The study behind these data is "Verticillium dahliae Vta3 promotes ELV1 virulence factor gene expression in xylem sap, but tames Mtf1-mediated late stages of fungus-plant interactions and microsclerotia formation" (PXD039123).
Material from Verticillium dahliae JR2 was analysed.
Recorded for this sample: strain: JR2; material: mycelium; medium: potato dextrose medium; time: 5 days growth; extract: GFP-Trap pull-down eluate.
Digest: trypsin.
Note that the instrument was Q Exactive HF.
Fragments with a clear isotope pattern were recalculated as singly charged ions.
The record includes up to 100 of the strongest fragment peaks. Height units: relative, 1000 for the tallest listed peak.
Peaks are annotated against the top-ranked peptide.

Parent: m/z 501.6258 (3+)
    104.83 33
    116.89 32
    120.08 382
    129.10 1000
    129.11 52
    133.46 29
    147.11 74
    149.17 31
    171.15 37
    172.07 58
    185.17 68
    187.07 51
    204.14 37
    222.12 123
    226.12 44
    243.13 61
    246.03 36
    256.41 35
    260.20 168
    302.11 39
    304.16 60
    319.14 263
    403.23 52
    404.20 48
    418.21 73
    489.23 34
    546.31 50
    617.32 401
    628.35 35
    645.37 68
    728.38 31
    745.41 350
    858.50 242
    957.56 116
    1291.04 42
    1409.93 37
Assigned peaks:
y1	147.11
y3	404.20
y5	617.32
y6	745.41
y7	858.50
y8	957.56
b5	546.31
b6	645.37
y1-H2O	129.10
y6-NH3	728.38
b2-NH3	226.12
b6-NH3	628.35
int NG	172.07
int GFV	304.16
int NGF	319.14
int GFVV	403.23
int NGFV	418.21
imm(F)	120.08
imm(R)	129.11
Match: KNGFVVIKGRPC[Carbamidomethyl]K
Estimated confidence: 99%
Elemental formula: C67H115N21O16S
Calculated monoisotopic mass: 1501.8551 Da
Bonds covered: 6 of 12
Protein: Eukaryotic translation initiation factor 5A (BJF96_g2494, A0A2J8CAU8)
Measured neutral mass: 1501.856 Da
Stretches of unproven order: K1-V5, G9-R10, P11-C12